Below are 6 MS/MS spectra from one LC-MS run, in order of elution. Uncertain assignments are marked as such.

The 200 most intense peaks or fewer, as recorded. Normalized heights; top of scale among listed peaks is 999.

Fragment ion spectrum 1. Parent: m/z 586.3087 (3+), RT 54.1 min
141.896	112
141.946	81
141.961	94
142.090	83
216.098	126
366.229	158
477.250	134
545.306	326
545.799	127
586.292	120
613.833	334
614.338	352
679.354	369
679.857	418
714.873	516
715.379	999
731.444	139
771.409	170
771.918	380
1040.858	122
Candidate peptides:
#1 NTIAMHSGVDTSVLRR	90%
Bonds covered: 6 of 15 | Specificity: one end was not made by the enzyme | Order taken from the database: N1-T2, S7-D10, T11-R16
Fragment matches: y6 = 731.444, y6++ = 366.229, y10++ = 545.306, y11++ = 613.833, y12++ = 679.354, y13++ = 714.873, y14++ = 771.409, b2 = 216.098, y11++ iso1 = 614.338, y12++ iso1 = 679.857

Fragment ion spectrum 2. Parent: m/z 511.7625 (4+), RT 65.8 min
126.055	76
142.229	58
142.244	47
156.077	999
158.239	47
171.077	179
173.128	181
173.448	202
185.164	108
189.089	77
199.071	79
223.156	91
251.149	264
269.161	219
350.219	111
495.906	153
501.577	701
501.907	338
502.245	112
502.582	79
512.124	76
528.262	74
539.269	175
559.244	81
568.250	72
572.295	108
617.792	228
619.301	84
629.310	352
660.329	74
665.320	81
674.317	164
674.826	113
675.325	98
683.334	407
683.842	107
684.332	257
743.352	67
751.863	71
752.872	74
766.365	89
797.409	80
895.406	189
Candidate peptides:
#1 ESIVLHGATLQEHTC[+57.0215]VLH	99%
Bonds covered: 11 of 17 | Specificity: one end was not made by the enzyme | Order taken from the database: E1-I3, G7-A8, T9-Q11, C15-V16
Fragment matches: y1 = 156.077, y2 = 269.161, y4 = 528.262, y5 = 629.310, y6 = 766.365, y7 = 895.406, y10++ = 619.301, y12++ = 683.334, y13++ = 751.863, y13+++ = 501.577, y14+++ = 539.269, y15+++ = 572.295, y2-H2O = 251.149, y3-H2O = 350.219, y13-NH3++ = 743.352, b2-H2O = 199.071, a2 = 189.089, y13+++ iso1 = 501.907, y13+++ iso2 = 502.245, y13+++ iso3 = 502.582, y12++ iso1 = 683.842

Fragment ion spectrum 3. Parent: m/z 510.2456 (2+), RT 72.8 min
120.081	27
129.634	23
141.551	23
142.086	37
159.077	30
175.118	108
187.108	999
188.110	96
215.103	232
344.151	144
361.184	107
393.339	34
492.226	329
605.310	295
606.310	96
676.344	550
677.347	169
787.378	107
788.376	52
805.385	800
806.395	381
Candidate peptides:
#1 DVEALME[+57.0215]R	75%
Fragment matches: y1 = 175.118, y2 = 361.184, y3 = 492.226, y4 = 605.310, y5 = 676.344, y6 = 805.385, b2 = 215.103, b3 = 344.151, y6-H2O = 787.378, a2 = 187.108, a2 iso1 = 188.110, y4 iso1 = 606.310, y5 iso1 = 677.347, y6-H2O iso1 = 788.376, y6 iso1 = 806.395

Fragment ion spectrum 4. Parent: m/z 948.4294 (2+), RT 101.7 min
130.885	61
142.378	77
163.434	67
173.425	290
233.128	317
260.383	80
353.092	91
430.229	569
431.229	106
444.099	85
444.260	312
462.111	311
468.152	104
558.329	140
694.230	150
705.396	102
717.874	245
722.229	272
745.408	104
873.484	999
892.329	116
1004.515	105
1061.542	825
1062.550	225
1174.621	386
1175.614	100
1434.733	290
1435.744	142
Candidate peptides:
#1 C[+39.9949]ASC[+57.0215]PYLGMPAFKPGEK	70%
Fragment matches: y4 = 430.229, y5 = 558.329, y6 = 705.396, y8 = 873.484, y9 = 1004.515, y10 = 1061.542, y11 = 1174.621, y13 = 1434.733, y13++ = 717.874, b4 = 462.111, b6 = 722.229, b8 = 892.329, b4-H2O = 444.099, a6 = 694.230, int(PYLG) = 431.229, int(PAFK) = 444.260, y10 iso1 = 1062.550, y13 iso1 = 1435.744

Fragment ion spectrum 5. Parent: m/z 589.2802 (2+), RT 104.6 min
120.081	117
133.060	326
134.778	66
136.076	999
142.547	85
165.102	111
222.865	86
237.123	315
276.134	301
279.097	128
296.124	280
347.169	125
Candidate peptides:
#1 FQAAYSLTYN	80%
Fragment matches: y1 = 133.060, y2 = 296.124, b2 = 276.134, b3 = 347.169, y2-NH3 = 279.097, immonium F = 120.081, immonium Y = 136.076

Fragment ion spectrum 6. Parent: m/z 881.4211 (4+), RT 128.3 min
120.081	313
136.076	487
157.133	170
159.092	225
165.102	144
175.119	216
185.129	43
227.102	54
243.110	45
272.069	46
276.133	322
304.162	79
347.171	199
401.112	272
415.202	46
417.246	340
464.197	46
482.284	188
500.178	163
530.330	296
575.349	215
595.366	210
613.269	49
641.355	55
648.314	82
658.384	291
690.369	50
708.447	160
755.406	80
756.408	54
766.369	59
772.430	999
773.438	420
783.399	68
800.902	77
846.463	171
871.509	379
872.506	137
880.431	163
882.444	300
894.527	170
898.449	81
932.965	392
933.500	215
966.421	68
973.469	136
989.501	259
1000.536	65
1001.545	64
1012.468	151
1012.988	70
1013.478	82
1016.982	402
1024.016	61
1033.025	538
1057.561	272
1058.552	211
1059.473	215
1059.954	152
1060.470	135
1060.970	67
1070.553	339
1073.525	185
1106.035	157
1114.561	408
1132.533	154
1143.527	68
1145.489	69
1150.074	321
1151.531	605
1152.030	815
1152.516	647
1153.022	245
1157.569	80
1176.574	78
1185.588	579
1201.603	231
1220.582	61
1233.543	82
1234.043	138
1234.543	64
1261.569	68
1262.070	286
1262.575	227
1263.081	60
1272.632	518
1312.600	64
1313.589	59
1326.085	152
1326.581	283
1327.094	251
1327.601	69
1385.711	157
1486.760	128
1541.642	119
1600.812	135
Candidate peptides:
#1 AIWNYIHC[+57.0215]VFGIRYDDYDYGEVNQLLER picked at isotope +1	99%
Bonds covered: 15 of 27 | Order taken from the database: A1-I2, W3-Y5, I6-H7, C8-V9, F10-D16, Y17-D18
Fragment matches: y1 = 175.119, y2 = 304.162, y3 = 417.246, y4 = 530.330, y5 = 658.384, y6 = 772.430, y7 = 871.509, y8 = 1000.536, y9 = 1057.561, y21++ = 1312.600, b2 = 185.129, b5 = 648.314, b7 = 898.449, b9 = 1157.569, b16++ = 1012.468, b18++ = 1151.531, b20++ = 1261.569, b21++ = 1326.085, b26+++ = 1073.525, y5-NH3 = 641.355, y6-NH3 = 755.406, a2 = 157.133, int(C[+57.0215]VFG) = 464.197, immonium F = 120.081, immonium Y = 136.076, immonium W = 159.092, y6-NH3 iso1 = 756.408, y6 iso1 = 773.438, y7 iso1 = 872.506, y8 iso1 = 1001.545, b18++ iso1 = 1152.030, b20++ iso1 = 1262.070, b20++ iso2 = 1262.575, b20++ iso3 = 1263.081, b21++ iso1 = 1326.581

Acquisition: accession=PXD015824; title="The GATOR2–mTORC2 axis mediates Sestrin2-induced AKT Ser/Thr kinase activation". Origin (species): Homo sapiens. HepG2 lysates (CHAPS buffer) Flag-bead pull-down, on-bead reduction, alkylation, trypsin digestion, C18 desalting; nano-LC on 50 cm PepMap C18, 180 min gradient; Orbitrap Fusion, data-dependent CID MS/MS, top speed. Digestion protease: trypsin. Note that the data were acquired on Orbitrap Fusion with HCD fragmentation.